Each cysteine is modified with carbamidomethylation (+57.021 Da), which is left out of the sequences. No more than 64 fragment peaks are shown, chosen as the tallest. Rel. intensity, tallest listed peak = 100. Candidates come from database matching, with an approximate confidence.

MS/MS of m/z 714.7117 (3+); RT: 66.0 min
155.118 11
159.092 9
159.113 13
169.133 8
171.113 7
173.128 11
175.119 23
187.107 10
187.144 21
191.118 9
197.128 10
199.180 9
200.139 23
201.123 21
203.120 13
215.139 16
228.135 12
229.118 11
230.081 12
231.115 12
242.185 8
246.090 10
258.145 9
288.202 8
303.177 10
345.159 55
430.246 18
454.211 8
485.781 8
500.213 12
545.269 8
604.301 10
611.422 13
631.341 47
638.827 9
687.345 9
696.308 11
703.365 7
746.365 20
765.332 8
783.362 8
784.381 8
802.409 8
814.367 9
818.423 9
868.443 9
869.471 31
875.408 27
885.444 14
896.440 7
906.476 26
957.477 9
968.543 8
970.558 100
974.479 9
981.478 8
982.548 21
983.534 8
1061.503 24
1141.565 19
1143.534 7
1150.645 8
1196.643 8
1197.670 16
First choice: AKDILNVDIVSVEDPSTAQK
Reliability: probable
Also possible: none found
PTMs: none; Formula: C92H156N24O34; Calculated monoisotopic mass: 2141.1216 Da; Bond coverage: 8 of 19; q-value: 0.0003; Organism: Nasonia vitripennis; Observed mass: 2141.113 Da
Peak identities:
- y6, 631.341
- y7, 746.365
- y8, 875.408
- y9, 974.479
- y10, 1061.503
- b2, 200.139
- b8, 869.471
- b9, 982.548
- y2-17, 258.145
- b11-18, 1150.645

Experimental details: Origin (species): Nasonia vitripennis. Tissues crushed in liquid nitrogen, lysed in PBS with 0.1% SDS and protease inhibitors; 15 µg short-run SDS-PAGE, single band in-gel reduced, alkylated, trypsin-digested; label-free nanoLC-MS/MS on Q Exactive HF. Digestion of the proteins employed trypsin. Instrument | Q Exactive HF.